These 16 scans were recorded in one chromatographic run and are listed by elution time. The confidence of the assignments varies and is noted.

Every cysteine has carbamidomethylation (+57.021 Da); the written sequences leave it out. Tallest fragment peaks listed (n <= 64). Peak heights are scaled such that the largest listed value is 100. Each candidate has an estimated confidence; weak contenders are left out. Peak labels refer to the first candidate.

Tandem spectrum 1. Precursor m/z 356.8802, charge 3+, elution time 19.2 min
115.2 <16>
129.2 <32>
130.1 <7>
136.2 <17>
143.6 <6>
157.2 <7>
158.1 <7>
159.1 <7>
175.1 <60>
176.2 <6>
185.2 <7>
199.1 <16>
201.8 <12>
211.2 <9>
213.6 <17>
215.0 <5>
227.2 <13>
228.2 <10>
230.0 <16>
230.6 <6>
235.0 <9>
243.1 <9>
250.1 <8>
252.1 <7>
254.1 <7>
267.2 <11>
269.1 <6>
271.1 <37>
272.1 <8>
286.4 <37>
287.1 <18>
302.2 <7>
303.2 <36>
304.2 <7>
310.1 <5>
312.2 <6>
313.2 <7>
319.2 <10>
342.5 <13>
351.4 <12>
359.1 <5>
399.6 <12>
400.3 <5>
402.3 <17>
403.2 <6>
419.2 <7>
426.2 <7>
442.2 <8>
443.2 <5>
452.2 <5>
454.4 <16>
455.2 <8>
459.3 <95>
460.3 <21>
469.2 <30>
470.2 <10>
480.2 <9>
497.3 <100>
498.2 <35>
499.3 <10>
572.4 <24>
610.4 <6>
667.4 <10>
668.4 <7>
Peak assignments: [(175.1, "y1 +R"), (303.2, "y2 +K"), (402.3, "y3 +V"), (201.8, "y3^2"), (459.3, "y4 +G"), (230.0, "y4^2"), (572.4, "y5 +L"), (286.4, "y5^2"), (351.4, "y6^2 +E"), (399.6, "y7^2 +P"), (267.2, "y7^3"), (319.2, "y8^3 +R"), (271.1, "b2 +(+43.01)-AR"), (136.2, "b2^2"), (497.3, "b4 +PE"), (610.4, "b5 +L"), (667.4, "b6 +G"), (254.1, "b2-17"), (243.1, "a2"), (403.2, "y3 iso1"), (460.3, "y4 iso1"), (498.2, "b4 iso1")]
Top hit: (+43.01)-ARPELGVKR (85%)
Theoretical neutral mass: 1067.6200 Da | Precursor mass error: -1.1 ppm | Backbone bonds with an ion: 8 of 8 | Residues the ladder does not order: none

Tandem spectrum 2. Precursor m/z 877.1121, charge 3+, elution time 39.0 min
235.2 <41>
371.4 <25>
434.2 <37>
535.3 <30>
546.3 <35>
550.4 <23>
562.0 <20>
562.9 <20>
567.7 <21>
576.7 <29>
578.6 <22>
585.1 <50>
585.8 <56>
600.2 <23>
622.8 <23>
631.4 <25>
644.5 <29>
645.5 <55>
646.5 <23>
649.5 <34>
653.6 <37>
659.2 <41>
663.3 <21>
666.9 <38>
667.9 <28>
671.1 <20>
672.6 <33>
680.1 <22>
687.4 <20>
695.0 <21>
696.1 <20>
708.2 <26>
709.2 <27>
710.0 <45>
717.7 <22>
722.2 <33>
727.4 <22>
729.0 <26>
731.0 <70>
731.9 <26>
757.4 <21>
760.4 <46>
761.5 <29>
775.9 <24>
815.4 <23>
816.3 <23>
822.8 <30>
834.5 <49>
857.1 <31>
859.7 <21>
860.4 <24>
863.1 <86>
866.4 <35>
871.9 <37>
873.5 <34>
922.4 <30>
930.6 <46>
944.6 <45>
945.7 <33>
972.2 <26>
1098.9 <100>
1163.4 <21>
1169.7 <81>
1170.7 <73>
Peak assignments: [(546.3, "y5"), (645.5, "y6 +V"), (760.4, "y7 +D"), (873.5, "y8 +L"), (944.6, "y9 +A"), (1169.7, "y11 +PQ"), (649.5, "y12^2 +Q"), (930.6, "y17^2"), (1098.9, "y21^2"), (666.9, "b12^2"), (731.0, "b13^2 +Q"), (434.2, "b3 or b8^2"), (646.5, "y6 iso1"), (761.5, "y7 iso1"), (945.7, "y9 iso1"), (1170.7, "y11 iso1")]
Top hit: (+43.01)-VYKGAAHPHEAQQPQALDVGSLNR (65%) / VYK(+43.01)GAAHPHEAQQPQALDVGSLNR (10%)
These differ only in where the modification sits.

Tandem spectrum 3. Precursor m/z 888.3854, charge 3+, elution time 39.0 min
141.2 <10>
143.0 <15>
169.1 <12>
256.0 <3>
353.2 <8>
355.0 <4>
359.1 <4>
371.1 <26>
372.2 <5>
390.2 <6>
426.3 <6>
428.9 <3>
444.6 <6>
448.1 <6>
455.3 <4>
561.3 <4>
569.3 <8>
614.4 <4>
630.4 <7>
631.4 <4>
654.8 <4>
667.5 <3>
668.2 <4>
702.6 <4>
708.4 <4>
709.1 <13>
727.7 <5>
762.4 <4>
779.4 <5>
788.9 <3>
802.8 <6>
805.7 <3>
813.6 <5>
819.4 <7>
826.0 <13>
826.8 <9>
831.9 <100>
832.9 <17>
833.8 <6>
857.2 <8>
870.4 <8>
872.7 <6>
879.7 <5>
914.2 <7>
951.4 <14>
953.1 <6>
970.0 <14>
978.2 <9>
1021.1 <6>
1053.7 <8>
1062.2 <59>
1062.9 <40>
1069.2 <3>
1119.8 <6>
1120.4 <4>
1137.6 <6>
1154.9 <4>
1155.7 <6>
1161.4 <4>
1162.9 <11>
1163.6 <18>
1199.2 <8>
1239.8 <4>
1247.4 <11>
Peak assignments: [(779.4, "y6"), (390.2, "y6^2"), (1137.6, "y9 +WGD"), (569.3, "y9^2"), (978.2, "y16^2"), (1062.2, "y18^2 +PA"), (1162.9, "y20^2 +SD"), (1247.4, "y22^2 +PA"), (831.9, "y22^3"), (426.3, "b5"), (709.1, "b8 +DPA"), (1120.4, "y9-17"), (819.4, "b9-18"), (143.0, "a2"), (826.0, "y22-18^3 or y22-17^3"), (857.2, "b16^2 or y14^2"), (951.4, "y8 or b10")]
Top hit: AVPASDPAQNQSCAEWGDGCKVCR (90%)
Theoretical neutral mass: 2662.1323 Da | Precursor mass error: +0.8 ppm | Backbone bonds with an ion: 7 of 23 | Residues the ladder does not order: A1-V2, P3-A4, P7-A8, Q9-E15, W16-D18, G19-R24

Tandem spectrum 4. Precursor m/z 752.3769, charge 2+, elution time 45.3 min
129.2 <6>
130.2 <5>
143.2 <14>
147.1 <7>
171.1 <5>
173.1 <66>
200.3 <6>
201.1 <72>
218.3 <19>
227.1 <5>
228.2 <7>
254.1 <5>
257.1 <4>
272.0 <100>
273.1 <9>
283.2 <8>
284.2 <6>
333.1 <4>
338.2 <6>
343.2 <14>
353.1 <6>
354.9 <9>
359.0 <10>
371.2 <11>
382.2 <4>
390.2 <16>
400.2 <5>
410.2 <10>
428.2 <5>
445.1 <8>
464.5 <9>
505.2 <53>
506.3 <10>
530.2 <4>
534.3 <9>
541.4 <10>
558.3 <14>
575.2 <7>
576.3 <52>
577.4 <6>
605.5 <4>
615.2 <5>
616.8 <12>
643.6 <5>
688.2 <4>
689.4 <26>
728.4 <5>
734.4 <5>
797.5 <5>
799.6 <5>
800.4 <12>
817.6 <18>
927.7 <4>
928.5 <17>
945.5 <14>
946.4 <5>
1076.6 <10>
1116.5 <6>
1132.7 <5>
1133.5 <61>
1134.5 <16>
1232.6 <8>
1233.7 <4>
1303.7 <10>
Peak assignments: [(147.1, "y1 +K"), (218.3, "y2 +A"), (333.1, "y3 +D"), (390.2, "y4 +G"), (505.2, "y5 +N(+0.98)"), (576.3, "y6 +A"), (689.4, "y7 +I"), (817.6, "y8 +Q"), (945.5, "y9 +Q"), (1076.6, "y10 +M"), (1133.5, "y11 +G"), (1232.6, "y12 +V"), (616.8, "y12^2"), (1303.7, "y13 +A"), (201.1, "b2 +TV"), (272.0, "b3 +A"), (371.2, "b4 +V"), (428.2, "b5 +G"), (928.5, "b9"), (129.2, "y1-18"), (799.6, "y8-18"), (800.4, "y8-17"), (927.7, "y9-18"), (464.5, "y9-18^2"), (1116.5, "y11-17"), (254.1, "b3-18"), (353.1, "b4-18"), (410.2, "b5-18"), (541.4, "b6-18"), (797.5, "b8-18"), (173.1, "a2"), (343.2, "a4"), (558.3, "y6-18 or y11-18^2"), (506.3, "y5 iso1"), (577.4, "y6 iso1"), (946.4, "y9 iso1"), (1134.5, "y11 iso1"), (1233.7, "y12 iso1")]
Top hit: TVAVGMQQIAN(+0.98)GDAK (99%)
Theoretical neutral mass: 1502.7399 Da | Precursor mass error: -0.4 ppm | Backbone bonds with an ion: 13 of 14 | Residues the ladder does not order: T1-V2

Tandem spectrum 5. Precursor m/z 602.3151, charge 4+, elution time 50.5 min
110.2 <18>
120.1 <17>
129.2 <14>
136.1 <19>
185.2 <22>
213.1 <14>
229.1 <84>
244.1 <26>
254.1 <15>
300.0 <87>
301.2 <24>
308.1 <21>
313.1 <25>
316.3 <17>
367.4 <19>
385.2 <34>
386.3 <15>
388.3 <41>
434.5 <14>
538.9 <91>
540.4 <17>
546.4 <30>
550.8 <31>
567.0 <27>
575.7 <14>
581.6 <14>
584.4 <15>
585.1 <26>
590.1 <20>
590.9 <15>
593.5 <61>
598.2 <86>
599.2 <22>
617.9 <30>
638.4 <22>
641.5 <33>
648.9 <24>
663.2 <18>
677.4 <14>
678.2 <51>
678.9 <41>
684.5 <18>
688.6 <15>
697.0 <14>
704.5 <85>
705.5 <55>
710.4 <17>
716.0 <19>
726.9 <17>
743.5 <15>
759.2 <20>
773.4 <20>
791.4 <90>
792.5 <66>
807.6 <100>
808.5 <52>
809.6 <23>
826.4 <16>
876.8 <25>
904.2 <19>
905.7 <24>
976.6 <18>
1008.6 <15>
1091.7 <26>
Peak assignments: none
Top hit: no peptide assigned

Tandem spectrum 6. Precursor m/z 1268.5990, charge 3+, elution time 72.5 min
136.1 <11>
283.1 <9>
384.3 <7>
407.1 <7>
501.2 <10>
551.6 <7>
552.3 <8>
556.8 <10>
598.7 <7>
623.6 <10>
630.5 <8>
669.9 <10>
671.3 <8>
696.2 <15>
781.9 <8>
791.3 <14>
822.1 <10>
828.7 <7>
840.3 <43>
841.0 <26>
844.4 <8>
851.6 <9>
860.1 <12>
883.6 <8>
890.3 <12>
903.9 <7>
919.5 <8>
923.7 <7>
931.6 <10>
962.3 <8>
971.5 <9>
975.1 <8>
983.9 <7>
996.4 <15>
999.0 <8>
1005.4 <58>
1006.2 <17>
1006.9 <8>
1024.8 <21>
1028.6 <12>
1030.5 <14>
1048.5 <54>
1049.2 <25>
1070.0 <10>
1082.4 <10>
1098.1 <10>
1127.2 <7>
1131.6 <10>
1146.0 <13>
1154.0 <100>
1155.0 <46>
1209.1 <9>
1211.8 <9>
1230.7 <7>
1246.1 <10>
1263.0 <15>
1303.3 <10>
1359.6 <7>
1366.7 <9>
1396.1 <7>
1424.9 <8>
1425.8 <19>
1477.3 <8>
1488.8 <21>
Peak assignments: [(671.3, "y6"), (556.8, "y10^2"), (840.3, "y15^2"), (971.5, "y17^2 +YV"), (1048.5, "y19^2 +PG"), (1154.0, "y21^2 +PL"), (1303.3, "y24^2 +ALD"), (1396.1, "y26^2 +GE"), (1424.9, "y27^2 +G"), (1488.8, "y28^2 +Q"), (552.3, "b4"), (931.6, "b17^2"), (136.1, "immonium Y")]
Top hit: QMYEQFQGGEALDPLPGYVPANERPETNPAQAER selected as M+1 (35%)

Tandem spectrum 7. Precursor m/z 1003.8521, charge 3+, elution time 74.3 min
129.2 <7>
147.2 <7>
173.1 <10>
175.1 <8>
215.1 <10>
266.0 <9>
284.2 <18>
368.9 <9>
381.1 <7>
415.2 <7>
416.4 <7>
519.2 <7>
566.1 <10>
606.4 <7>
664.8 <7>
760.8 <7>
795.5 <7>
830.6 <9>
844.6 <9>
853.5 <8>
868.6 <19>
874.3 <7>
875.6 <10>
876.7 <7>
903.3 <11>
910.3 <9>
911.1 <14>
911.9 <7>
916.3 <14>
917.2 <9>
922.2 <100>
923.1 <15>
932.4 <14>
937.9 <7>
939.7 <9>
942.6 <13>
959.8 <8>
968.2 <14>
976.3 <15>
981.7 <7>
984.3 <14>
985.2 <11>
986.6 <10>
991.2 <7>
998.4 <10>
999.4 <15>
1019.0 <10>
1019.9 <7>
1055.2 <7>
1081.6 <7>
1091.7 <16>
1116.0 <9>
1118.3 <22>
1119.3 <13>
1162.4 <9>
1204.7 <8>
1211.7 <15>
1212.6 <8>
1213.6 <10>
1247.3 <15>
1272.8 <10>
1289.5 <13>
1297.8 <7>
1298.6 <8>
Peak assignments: [(147.2, "y1 +K"), (519.2, "y5"), (875.6, "y8 +DIK"), (976.3, "y9 +T"), (1091.7, "y10 +D"), (1204.7, "y11 +L"), (911.1, "y17^2"), (1118.3, "y22^2"), (1162.4, "y23^2 +S"), (1298.6, "y26^2 +TGN"), (932.4, "y28^3 +SI"), (215.1, "b2 +LT"), (415.2, "b4 +SI"), (903.3, "b19^2"), (284.2, "b3-18"), (876.7, "y8 iso1")]
Top hit: LTSITGNSGATAN(+0.98)GQGNFLLDTDIKGTLTK (70%) / LTSITGN(+0.98)SGATANGQGNFLLDTDIKGTLTK (10%)
These differ only in where the modification sits.

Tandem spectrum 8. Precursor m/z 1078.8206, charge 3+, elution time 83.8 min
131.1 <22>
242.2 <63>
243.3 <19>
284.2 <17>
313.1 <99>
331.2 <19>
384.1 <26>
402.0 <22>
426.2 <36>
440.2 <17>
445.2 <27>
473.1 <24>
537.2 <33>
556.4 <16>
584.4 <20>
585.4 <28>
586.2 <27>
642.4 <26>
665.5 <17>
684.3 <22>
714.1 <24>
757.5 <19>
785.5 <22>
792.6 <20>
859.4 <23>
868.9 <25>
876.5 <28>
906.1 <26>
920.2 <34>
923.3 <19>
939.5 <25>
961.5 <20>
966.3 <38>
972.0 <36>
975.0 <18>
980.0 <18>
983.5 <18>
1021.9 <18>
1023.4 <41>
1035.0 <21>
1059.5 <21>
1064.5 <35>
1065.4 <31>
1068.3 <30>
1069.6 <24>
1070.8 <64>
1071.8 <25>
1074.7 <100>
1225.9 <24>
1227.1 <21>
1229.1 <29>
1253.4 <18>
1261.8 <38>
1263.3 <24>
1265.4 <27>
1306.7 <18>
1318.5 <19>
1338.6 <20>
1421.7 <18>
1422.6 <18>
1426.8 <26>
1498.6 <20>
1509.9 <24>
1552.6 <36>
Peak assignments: [(426.2, "y4"), (961.5, "y8"), (1421.7, "y12"), (1225.9, "y22^2"), (975.0, "y27^3"), (242.2, "b2 +LQ"), (313.1, "b3 +A"), (384.1, "b4 +A"), (714.1, "b7 +CGI"), (1068.3, "b11"), (584.4, "y15^3 or b12^2"), (1422.6, "y12 iso1")]
Top hit: LQAACGIAPADVMVSTVEN(+0.98)TDEDWSFGHGR (85%)
Theoretical neutral mass: 3233.4394 Da | Precursor mass error: +0.2 ppm | Backbone bonds with an ion: 9 of 29 | Residues the ladder does not order: L1-Q2, C5-I7, P9-D11, V12-E18, N19-E22, D23-F26, G27-R30

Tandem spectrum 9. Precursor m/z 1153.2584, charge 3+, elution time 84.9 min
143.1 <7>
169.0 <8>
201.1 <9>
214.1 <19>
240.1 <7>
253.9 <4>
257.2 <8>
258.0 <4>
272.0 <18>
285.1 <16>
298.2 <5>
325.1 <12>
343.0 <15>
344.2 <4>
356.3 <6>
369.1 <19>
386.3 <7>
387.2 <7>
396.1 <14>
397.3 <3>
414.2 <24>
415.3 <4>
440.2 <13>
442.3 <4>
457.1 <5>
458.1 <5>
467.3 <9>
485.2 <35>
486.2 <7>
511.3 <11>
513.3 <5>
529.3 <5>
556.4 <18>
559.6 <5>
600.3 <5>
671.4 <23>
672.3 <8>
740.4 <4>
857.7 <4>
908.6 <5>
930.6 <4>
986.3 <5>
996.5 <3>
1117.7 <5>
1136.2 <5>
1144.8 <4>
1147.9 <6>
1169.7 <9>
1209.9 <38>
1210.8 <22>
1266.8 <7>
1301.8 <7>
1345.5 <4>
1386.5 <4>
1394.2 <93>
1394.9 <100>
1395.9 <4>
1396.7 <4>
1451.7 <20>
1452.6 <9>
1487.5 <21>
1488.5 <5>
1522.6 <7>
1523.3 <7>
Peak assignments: [(442.3, "y4"), (513.3, "y5 +A"), (930.6, "y18^2"), (1209.9, "y23^2"), (1266.8, "y24^2 +L"), (1394.2, "y27^2 +PSA"), (1451.7, "y28^2 +D"), (1487.5, "y29^2 +A"), (143.1, "b2 +AA"), (214.1, "b3 +A"), (285.1, "b4 +A"), (414.2, "b5 +E"), (485.2, "b6 +A"), (556.4, "b7 +A"), (671.4, "b8 +D"), (396.1, "b5-18"), (467.3, "b6-18"), (386.3, "a5"), (740.4, "a9"), (511.3, "y10^2 or b12-18^2"), (397.3, "b5-18 iso1"), (415.3, "b5 iso1"), (486.2, "b6 iso1"), (672.3, "b8 iso1")]
Top hit: AAAAEAADPSALPAFLMTATRN(+0.98)PTPPPSPEAPVAR (75%) / AAAAEAADPSALPAFLMTATRNPTPPPSPEAPVAR selected as M+1 (5%)

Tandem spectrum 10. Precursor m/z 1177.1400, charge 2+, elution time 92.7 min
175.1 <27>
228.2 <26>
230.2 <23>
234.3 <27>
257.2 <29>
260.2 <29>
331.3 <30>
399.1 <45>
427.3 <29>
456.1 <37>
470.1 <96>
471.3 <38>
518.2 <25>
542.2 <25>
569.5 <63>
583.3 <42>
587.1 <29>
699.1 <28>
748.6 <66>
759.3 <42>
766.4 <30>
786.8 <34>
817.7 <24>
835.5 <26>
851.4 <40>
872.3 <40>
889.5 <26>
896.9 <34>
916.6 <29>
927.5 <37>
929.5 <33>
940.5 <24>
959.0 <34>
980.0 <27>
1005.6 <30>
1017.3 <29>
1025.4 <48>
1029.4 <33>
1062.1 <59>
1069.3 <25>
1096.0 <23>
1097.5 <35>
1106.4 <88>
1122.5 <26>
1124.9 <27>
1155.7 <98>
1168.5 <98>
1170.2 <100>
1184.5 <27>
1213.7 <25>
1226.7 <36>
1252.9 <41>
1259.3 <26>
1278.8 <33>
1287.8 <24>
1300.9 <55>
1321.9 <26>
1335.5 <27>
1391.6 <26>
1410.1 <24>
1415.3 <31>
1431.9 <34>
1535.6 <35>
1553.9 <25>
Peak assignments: [(759.3, "y7"), (929.5, "y9 +AV"), (1300.9, "y13"), (835.5, "y17^2"), (1106.4, "y22^2"), (399.1, "b3 +(+43.01)-VQQ"), (470.1, "b4 +A"), (940.5, "b9"), (748.6, "b15^2"), (228.2, "y2-18"), (542.2, "y5-17"), (1335.5, "b13-18"), (471.3, "b4 iso1")]
Top hit: (+43.01)-VQQAVDAGKLDANAAVTVEALVK (90%)
Theoretical neutral mass: 2352.2649 Da | Precursor mass error: +0.2 ppm | Backbone bonds with an ion: 9 of 22 | Residues the ladder does not order: V5-D6, A7-K9, D11-A14, T17-K23

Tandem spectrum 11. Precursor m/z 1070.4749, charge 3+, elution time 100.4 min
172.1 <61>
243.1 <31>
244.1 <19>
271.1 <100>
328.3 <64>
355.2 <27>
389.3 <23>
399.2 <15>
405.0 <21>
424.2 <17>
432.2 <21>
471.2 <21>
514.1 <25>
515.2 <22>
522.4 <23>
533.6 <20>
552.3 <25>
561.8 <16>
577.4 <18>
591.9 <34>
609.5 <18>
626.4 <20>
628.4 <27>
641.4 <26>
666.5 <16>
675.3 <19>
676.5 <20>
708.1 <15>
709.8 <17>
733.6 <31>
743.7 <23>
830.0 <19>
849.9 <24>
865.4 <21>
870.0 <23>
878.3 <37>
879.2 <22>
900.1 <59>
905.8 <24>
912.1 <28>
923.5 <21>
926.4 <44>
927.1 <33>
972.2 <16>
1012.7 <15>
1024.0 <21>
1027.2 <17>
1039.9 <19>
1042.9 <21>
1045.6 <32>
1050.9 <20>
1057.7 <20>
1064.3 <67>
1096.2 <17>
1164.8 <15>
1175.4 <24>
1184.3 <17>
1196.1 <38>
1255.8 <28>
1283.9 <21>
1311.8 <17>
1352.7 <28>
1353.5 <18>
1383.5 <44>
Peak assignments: [(628.4, "y10^2"), (1352.7, "y11 +P"), (733.6, "y12^2 +I"), (1184.3, "y21^2"), (172.1, "b2 +(+43.01)-GA"), (271.1, "b3 +V"), (328.3, "b4 +G"), (399.2, "b5 +A"), (514.1, "b6 +D"), (243.1, "a3"), (1353.5, "y11 iso1")]
Top hit: (+43.01)-GAVGADPTMGDGCGILTQIPHGFFSEECSR (40%)

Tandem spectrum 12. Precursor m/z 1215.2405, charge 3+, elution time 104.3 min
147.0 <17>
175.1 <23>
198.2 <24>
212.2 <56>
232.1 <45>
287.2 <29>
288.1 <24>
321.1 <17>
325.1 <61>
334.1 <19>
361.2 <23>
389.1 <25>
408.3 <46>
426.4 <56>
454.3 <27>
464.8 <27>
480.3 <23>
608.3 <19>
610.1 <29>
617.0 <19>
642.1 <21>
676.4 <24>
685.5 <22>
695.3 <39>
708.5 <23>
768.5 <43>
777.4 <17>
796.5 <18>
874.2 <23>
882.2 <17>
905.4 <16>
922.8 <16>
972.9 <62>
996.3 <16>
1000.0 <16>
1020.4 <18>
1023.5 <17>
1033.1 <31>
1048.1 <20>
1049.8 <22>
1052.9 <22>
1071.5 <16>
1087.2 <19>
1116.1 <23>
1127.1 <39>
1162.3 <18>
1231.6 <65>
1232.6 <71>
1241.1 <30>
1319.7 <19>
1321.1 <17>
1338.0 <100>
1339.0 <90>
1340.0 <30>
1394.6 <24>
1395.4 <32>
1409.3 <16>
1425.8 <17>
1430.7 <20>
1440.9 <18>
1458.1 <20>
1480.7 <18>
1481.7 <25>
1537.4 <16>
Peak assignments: [(232.1, "y2 +GR"), (777.4, "y6"), (905.4, "y7 +K"), (1338.0, "y25^2"), (1394.6, "y26^2 +L"), (1480.7, "y28^2 +TA"), (361.2, "b3 +(+43.01)-MGE"), (882.2, "b17^2"), (1430.7, "y13-17"), (1231.6, "b24-18^2"), (147.0, "a1"), (175.1, "y1 or b1"), (685.5, "b6 or y19^3")]
Top hit: (+43.01)-MGEPNLTALPVSSYSATFTVSPEGDGSKVEWMGR (35%)

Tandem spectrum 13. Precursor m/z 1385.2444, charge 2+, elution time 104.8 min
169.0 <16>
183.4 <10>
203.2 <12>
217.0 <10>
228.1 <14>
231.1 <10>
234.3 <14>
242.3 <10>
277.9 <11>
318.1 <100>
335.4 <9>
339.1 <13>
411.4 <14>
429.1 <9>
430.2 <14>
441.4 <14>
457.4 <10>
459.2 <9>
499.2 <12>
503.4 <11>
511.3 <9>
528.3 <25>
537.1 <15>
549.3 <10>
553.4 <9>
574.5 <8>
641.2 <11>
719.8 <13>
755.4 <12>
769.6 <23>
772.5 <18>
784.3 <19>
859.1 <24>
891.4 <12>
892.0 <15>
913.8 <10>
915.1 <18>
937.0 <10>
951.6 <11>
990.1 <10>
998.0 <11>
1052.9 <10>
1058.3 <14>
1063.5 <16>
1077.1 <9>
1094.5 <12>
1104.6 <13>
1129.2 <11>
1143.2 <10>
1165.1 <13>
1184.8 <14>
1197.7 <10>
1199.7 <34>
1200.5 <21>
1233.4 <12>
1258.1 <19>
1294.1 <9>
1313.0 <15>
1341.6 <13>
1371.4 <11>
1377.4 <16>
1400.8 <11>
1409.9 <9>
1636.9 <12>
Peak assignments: [(503.4, "y4"), (891.4, "y8"), (1400.8, "y13"), (528.3, "b5"), (169.0, "a2")]
Top hit: VPISMVTAALSGEITVPVIDGSQ(+0.98)TQVR (45%)

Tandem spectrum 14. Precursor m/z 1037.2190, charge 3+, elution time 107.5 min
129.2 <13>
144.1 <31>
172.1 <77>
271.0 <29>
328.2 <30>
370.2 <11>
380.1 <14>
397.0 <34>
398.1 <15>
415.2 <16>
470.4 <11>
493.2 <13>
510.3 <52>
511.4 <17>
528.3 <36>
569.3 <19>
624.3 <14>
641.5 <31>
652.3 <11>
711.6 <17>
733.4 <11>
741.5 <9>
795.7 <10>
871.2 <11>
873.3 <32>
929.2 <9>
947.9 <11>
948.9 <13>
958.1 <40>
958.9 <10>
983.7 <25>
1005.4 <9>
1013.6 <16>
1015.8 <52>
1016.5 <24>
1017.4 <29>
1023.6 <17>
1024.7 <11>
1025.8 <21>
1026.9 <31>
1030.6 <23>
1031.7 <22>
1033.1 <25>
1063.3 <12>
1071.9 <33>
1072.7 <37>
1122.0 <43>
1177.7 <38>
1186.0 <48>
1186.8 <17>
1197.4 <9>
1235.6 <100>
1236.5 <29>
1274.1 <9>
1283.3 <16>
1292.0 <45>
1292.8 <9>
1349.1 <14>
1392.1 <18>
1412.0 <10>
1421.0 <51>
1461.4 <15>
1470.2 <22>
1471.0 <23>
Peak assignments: [(958.1, "y20^2"), (1071.9, "y22^2 +LD"), (1122.0, "y23^2 +V"), (1186.0, "y24^2 +Q"), (1292.0, "y26^2 +IV"), (1392.1, "y28^2 +SL"), (1470.2, "y30^2 +VG"), (172.1, "b1 +(+43.01)-Q"), (271.0, "b2 +V"), (328.2, "b3 +G"), (415.2, "b4 +S"), (528.3, "b5 +L"), (641.5, "b6 +I"), (129.2, "y1-18"), (1063.3, "y22-18^2"), (510.3, "b5-18"), (1177.7, "b11-18"), (144.1, "a1"), (873.3, "y18^2 or y8"), (1015.8, "y21^2 or y10"), (1235.6, "y25^2 or b12-17"), (511.4, "b5-18 iso1")]
Top hit: (+43.01)-QVGSLIVQVLDGIAEKGDGGDAAVEAAVKEK (40%)

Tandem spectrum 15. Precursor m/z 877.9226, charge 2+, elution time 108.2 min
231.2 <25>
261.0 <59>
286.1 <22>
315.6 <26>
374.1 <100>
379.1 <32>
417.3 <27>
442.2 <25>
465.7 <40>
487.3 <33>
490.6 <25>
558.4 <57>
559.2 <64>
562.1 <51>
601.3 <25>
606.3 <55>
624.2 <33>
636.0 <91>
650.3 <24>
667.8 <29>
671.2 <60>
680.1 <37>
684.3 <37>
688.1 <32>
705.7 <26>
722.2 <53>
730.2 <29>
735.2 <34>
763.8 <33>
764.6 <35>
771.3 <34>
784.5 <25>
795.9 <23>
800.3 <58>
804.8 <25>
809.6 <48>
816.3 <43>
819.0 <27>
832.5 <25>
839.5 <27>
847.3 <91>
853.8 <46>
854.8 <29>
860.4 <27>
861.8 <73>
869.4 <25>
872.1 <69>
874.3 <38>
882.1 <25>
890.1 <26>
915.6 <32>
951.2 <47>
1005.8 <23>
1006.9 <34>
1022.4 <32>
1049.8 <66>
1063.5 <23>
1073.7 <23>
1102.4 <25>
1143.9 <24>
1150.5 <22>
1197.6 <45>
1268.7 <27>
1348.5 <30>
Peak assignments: [(562.1, "y4"), (1197.6, "y9"), (1268.7, "y10 +A"), (261.0, "b2 +(+43.01)-GC"), (374.1, "b3 +L"), (487.3, "b4 +I"), (558.4, "b5 +A"), (819.0, "y13-18^2")]
Top hit: (+43.01)-GCLIAFLCQSQTWK (40%)

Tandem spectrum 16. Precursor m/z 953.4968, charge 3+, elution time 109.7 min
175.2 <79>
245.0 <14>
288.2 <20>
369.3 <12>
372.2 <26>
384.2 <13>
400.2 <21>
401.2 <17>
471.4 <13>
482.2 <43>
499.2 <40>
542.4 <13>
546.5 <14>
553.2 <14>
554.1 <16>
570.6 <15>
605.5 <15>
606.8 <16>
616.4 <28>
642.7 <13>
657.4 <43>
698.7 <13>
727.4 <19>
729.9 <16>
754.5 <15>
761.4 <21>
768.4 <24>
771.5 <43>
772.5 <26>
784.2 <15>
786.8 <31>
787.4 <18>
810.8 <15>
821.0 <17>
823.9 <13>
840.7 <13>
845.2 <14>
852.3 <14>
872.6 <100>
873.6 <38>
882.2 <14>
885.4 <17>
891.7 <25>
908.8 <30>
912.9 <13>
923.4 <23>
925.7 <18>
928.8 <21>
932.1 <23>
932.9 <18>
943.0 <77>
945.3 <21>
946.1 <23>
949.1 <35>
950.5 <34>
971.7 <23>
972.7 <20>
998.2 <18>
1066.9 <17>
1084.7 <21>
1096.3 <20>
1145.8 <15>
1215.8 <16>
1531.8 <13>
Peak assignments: [(175.2, "y1 +R"), (288.2, "y2 +I"), (771.5, "y7"), (872.6, "y8 +T"), (971.7, "y9 +V"), (1084.7, "y10 +L"), (1215.8, "y11 +M"), (786.8, "y14^2 +DQI"), (400.2, "b4"), (499.2, "b5 +V"), (754.5, "y7-17"), (821.0, "y15-18^2"), (787.4, "b8-17"), (657.4, "b7 or y6"), (772.5, "y7 iso1"), (873.6, "y8 iso1")]
Top hit: N(+0.98)GNLVASFPVEASDQIMLVTNAGQLIR (55%) / NGN(+0.98)LVASFPVEASDQIMLVTNAGQLIR (40%)
These differ only in where the modification sits.

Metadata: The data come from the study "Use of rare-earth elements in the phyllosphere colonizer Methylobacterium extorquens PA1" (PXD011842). The biological material was derived from Methylorubrum extorquens PA1. The sample: strain: PA1; material: bacterial cells. Digestion of the proteins employed trypsin. Instrument = Orbitrap Fusion; fragmentation = HCD. Fragment masses are of low resolution, good to about 0.5 m/z.